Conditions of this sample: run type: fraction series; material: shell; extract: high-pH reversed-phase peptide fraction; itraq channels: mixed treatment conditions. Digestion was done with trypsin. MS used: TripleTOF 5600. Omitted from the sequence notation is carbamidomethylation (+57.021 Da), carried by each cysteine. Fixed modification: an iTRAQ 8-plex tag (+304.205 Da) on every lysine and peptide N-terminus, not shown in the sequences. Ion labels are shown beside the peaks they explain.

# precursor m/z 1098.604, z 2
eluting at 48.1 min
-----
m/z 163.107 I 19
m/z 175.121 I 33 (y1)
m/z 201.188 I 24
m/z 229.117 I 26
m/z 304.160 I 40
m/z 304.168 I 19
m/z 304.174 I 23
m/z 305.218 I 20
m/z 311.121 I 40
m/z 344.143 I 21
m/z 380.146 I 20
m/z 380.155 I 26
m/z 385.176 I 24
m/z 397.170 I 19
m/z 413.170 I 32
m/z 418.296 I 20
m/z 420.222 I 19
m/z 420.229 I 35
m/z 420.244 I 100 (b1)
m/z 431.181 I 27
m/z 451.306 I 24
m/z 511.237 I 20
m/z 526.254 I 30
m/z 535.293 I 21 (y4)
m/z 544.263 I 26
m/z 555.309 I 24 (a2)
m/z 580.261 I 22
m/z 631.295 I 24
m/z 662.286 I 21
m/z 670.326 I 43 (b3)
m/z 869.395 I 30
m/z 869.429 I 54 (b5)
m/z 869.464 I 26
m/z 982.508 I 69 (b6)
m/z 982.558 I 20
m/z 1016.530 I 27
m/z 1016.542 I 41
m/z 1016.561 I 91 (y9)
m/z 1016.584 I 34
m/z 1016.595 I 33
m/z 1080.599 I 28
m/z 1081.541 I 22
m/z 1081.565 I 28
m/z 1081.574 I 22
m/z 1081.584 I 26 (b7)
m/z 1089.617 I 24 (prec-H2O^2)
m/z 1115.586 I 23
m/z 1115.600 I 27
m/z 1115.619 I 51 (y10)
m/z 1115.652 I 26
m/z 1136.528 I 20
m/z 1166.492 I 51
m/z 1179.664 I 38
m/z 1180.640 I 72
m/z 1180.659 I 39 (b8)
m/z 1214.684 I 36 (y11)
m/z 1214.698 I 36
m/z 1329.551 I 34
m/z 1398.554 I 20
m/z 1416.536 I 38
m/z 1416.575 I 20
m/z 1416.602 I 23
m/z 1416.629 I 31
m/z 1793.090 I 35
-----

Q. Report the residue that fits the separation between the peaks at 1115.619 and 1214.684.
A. The spacing comes out at 99.065. That corresponds to valine (V), residue mass 99.068.

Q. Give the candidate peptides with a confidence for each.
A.
* DYSAQLVVPAALEFVNR [almost certain]

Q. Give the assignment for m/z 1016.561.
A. Ion: y9. m/z: 1016.561. Corresponds to the last 9 residues (PAALEFVNR), charge 1+.